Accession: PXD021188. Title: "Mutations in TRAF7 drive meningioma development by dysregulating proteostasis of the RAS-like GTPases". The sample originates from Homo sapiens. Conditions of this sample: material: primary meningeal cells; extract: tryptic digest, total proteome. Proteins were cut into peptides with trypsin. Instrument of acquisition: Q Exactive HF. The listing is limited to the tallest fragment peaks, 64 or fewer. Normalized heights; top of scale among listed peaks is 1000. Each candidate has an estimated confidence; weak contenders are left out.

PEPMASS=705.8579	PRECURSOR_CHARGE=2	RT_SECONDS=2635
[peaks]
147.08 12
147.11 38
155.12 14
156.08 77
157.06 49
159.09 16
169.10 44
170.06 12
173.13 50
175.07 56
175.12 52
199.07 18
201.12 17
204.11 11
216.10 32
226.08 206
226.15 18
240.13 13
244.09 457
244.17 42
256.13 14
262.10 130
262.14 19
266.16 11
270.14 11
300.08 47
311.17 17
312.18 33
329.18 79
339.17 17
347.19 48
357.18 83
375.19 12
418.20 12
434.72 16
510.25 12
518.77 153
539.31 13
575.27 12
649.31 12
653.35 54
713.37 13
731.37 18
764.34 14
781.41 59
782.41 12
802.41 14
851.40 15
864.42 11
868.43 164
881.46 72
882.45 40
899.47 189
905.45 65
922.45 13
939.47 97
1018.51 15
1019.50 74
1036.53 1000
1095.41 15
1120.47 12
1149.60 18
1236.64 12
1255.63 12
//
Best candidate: SSSLPASQNNLRH, probability 99%
Mods: none
Calculated monoisotopic mass: 1409.7011 Da
Precursor error: +0.1 ppm
Bonds covered: 10 of 12
Precursor neutral mass: 1409.701 Da
Order taken from the database: N10-L11
Explained peaks: 156.08 y1 | 312.18 y2 | 539.31 y4 | 653.35 y5 | 781.41 y6 | 868.43 y7 | 434.72 y7^2 | 939.47 y8 | 1036.53 y9 | 518.77 y9^2 | 1149.60 y10 | 1236.64 y11 | 175.07 b2 | 262.10 b3 | 375.19 b4 | 1255.63 b12 | 851.40 y7-NH3 | 922.45 y8-NH3 | 1018.51 y9-H2O | 1019.50 y9-NH3 | 510.25 y9-NH3^2 | 157.06 b2-H2O | 244.09 b3-H2O | 357.18 b4-H2O | 147.08 a2 | 347.19 a4 | 169.10 internal-PA | 173.13 internal-SL-CO | 201.12 internal-SL | 216.10 internal-SQ | 256.13 internal-PAS